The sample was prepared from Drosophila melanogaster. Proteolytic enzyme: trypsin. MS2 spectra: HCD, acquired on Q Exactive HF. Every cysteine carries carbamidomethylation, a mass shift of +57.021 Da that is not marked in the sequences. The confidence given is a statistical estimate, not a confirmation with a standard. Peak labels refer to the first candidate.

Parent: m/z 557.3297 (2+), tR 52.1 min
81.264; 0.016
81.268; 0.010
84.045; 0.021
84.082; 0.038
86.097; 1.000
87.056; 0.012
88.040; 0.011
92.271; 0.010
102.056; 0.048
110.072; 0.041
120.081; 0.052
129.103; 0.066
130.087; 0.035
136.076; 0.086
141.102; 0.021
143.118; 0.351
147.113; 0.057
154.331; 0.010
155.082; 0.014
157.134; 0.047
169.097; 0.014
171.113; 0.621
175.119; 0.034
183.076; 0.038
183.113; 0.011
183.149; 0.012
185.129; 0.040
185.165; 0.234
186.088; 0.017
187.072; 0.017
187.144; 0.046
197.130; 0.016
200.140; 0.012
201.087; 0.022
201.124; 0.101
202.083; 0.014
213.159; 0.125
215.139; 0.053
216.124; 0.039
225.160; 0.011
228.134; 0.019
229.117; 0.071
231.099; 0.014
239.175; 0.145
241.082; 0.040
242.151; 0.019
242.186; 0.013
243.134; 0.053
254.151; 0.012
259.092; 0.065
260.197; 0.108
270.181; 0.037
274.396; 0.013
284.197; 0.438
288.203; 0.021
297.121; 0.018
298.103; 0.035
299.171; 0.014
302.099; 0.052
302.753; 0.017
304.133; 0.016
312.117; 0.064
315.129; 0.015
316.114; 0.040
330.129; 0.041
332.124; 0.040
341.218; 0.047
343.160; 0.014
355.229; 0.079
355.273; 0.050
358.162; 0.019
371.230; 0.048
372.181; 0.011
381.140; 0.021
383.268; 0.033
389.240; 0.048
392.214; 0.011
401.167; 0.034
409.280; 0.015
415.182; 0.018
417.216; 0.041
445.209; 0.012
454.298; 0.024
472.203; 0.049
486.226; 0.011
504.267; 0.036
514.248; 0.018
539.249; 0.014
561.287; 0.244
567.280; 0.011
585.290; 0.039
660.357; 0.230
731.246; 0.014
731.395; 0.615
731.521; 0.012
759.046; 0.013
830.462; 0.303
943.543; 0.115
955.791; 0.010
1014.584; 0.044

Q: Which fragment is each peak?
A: 84.05 is immonium E-H2O, 84.08 is immonium K-NH3, 86.10 is immonium L/I, 88.04 is immonium D, 102.06 is immonium E, 129.10 is y1-H2O, 130.09 is y1-NH3, 143.12 is a2, 147.11 is y1, 157.13 is AL-CO internal, 171.11 is b2, 185.13 is AL internal, 185.17 is LV-CO internal, 213.16 is LV internal, 215.14 is EL-CO internal, 228.13 is AVG internal, 242.19 is y2-H2O, 243.13 is EL internal, 260.20 is y2, 270.18 is VAV internal, 284.20 is b3, 302.10 is GDE internal, 343.16 is AVGD internal, 355.27 is a4, 358.16 is DEL internal, 371.23 is y3-H2O, 383.27 is b4, 389.24 is y3, 401.17 is VGDE internal, 415.18 is GDEL internal, 454.30 is b5, 504.27 is y4, 561.29 is y5, 660.36 is y6, 731.40 is y7, 830.46 is y8, 943.54 is y9, 1014.58 is y10

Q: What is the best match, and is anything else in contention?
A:
1) VALVAVGDELK	99%

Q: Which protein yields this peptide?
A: FI07257p (mRpL2-RA, B5RJ52), residues 143 to 153; the same sequence is also encoded elsewhere (other genes: 1).